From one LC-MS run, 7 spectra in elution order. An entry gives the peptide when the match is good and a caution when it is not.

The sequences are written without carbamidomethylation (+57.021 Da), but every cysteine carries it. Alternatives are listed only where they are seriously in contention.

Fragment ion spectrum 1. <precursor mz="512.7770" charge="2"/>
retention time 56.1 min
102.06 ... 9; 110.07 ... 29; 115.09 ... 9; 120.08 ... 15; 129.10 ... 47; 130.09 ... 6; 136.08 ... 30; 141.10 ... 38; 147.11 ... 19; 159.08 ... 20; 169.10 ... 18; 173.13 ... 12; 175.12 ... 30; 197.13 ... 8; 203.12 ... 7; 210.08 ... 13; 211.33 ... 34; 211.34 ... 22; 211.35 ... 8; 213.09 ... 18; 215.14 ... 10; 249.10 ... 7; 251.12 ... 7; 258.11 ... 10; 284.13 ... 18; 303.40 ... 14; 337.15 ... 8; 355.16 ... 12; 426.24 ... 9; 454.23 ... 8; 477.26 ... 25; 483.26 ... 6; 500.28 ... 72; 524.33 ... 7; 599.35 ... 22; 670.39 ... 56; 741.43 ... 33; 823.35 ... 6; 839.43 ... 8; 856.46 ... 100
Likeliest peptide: APN(deam)AAVPVER
Reliability: 99%
PTMs: deamidation on N3
Residues whose order the peaks leave open: P7-E9
Matched peaks:
y8 856.46
y4 500.28
y6 670.39
a2 141.10
y7 741.43
y1 175.12
y9²⁺ 477.26
y5 599.35
b3 284.13
internal PN(deam) 213.09
b2 169.10
b4 355.16
internal N(deam)AA 258.11
immonium E 102.06
y8-NH3 839.43
internal VP 197.13
internal PN(deam)AAV 454.23
b4-H2O 337.15
y4-NH3 483.26

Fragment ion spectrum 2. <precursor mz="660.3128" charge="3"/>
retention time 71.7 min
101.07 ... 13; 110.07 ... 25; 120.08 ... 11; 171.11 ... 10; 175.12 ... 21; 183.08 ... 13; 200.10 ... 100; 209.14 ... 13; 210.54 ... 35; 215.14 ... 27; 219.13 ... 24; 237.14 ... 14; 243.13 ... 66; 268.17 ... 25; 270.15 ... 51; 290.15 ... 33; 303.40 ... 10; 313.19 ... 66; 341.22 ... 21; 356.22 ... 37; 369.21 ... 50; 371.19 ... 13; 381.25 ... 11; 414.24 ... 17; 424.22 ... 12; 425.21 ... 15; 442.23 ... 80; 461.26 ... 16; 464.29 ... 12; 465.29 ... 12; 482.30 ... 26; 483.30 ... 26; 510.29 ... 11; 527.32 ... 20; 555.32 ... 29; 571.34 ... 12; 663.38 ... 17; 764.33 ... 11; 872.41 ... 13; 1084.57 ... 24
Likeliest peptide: LEQAHLQQEHDMLDDR with an M+1 precursor
Reliability: 75%
Matched peaks:
b4 442.23
b2 243.13
y2 290.15
a2 215.14
immonium H 110.07
y1 175.12
a4 414.24
b4-NH3 425.21
immonium Q 101.07
b3 371.19
b4-H2O 424.22
y6 764.33

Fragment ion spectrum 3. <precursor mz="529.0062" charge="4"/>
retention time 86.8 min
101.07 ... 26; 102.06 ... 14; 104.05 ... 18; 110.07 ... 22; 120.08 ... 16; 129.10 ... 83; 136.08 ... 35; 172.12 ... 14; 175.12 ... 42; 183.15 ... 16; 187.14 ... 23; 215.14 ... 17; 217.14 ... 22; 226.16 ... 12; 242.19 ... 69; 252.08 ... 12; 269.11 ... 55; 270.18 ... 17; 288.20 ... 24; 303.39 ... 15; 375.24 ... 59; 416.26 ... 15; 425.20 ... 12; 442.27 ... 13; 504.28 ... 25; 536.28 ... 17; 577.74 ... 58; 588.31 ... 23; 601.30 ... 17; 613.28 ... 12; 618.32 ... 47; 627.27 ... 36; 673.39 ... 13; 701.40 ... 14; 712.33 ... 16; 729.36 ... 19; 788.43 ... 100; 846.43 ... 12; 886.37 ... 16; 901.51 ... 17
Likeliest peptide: MHGVQYDAHDVLQNESLR with an M+1 precursor
Reliability: 99%
PTMs: none
Residues whose order the peaks leave open: M1-H2, G3-V4, Q5-D10, L12-Q13
Matched peaks:
y3 375.24
b10²⁺ 577.74
b2 269.11
y5 618.32
y1 175.12
b11²⁺ 627.27
immonium Y 136.08
immonium Q 101.07
y4 504.28
y2 288.20
immonium H 110.07
y6-NH3 729.36
immonium M 104.05
y5-NH3 601.30
immonium E 102.06
b4 425.20

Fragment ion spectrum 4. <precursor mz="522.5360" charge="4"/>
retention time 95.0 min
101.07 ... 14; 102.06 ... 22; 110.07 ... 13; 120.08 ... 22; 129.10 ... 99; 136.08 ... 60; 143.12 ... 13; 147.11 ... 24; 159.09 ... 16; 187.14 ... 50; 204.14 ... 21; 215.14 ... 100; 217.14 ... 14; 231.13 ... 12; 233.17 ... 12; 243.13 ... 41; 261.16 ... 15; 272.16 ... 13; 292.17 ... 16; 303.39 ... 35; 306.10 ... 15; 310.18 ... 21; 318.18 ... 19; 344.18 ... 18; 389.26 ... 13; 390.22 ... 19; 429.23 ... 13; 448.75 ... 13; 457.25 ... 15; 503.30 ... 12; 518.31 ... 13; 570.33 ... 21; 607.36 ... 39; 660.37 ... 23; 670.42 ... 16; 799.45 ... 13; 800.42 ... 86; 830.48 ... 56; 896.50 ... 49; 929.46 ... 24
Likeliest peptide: KHYLEEVYKPPAQLWGK with an M+1 precursor
Reliability: 90%
PTMs: none
Residues whose order the peaks leave open: K1-Y3, L4-K9, P11-Q13
Matched peaks:
y1-H2O 129.10
immonium Y 136.08
y8 896.50
y1 147.11
immonium E 102.06
y2 204.14
y3 390.22
immonium W 159.09
immonium Q 101.07
immonium H 110.07
y7 799.45
y8²⁺ 448.75
b3 429.23
y4 503.30

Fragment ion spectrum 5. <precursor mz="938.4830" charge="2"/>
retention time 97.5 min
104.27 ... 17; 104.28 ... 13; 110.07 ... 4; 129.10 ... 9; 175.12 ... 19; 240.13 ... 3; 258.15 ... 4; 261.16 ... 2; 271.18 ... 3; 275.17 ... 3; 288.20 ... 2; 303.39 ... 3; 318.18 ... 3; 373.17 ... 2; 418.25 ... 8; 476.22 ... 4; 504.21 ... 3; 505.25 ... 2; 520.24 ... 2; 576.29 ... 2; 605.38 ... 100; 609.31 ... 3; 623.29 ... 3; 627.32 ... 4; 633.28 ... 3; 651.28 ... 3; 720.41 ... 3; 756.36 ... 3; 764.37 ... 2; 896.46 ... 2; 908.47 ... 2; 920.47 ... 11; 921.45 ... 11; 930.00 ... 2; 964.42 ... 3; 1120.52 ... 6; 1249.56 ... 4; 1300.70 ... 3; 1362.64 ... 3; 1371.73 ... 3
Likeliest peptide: NGPVHAIQEFEVGTHLK
Reliability: 55%
Matched peaks:
y1-H2O 129.10
immonium H 110.07
y12 1371.73
y11 1300.70
b6 576.29
b5 505.25

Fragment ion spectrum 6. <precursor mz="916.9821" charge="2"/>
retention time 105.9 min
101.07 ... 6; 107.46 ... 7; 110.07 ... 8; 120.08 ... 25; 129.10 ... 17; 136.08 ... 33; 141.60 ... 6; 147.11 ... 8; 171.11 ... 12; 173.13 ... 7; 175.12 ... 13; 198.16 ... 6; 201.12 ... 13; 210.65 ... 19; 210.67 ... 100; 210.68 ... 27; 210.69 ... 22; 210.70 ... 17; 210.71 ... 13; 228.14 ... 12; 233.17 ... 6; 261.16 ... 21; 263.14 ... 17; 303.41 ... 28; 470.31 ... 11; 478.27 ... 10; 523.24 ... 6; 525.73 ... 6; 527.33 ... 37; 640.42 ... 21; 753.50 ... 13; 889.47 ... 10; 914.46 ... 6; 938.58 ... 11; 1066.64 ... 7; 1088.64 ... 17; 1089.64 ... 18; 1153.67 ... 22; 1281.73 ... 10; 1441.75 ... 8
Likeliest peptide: GLGYCQSQNALLGPVVR with an M+1 precursor
Reliability: 99%
PTMs: only the fixed ones
Residues whose order the peaks leave open: G1-L2, N9-A10, P14-V16
Matched peaks:
y5 527.33
immonium Y 136.08
y11 1153.67
y6 640.42
y7 753.50
y1 175.12
b2 171.11
b3 228.14
y9 938.58
y4 470.31
y12 1281.73
y13 1441.75
y10 1066.64
immonium Q 101.07

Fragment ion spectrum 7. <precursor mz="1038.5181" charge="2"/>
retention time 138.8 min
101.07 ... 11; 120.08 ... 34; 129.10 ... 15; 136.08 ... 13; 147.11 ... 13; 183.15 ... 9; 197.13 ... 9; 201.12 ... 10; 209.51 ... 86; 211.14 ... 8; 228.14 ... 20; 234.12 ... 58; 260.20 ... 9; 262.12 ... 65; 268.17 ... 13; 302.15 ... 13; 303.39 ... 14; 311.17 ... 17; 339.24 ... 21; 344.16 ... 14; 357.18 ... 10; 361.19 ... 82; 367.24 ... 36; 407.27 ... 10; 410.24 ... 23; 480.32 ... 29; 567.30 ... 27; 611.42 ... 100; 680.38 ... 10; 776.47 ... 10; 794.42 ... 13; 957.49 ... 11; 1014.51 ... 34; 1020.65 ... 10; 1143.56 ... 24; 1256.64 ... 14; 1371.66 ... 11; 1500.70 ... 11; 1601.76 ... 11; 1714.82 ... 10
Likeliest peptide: NFVLTEDLEGYNICFLK with an M+1 precursor
Reliability: 99%
PTMs: only the fixed ones
Residues whose order the peaks leave open: N1-F2
Matched peaks:
b3 361.19
b2 262.12
a2 234.12
y8 1014.51
immonium F 120.08
y4 567.30
y9 1143.56
internal NI 228.14
y1-H2O 129.10
b3-NH3 344.16
y10 1256.64
y6 794.42
immonium Y 136.08
y1 147.11
y12 1500.70
y7 957.49
y11 1371.66
y13 1601.76
y3 407.27
y5 680.38
y14 1714.82
y2 260.20

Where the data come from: The origin of the sample is Drosophila melanogaster. The study maps mitochondrial protein methylation in Drosophila larvae using stable isotope labelling of amino acids in flies (methyl-SILAF) on holidic food. These runs appear to test whether folate species contribute methyl groups to proteins: larvae were fed heavy-labelled serine and total lysates were compared with a background run. The digestion used trypsin. The fragmentation method was HCD.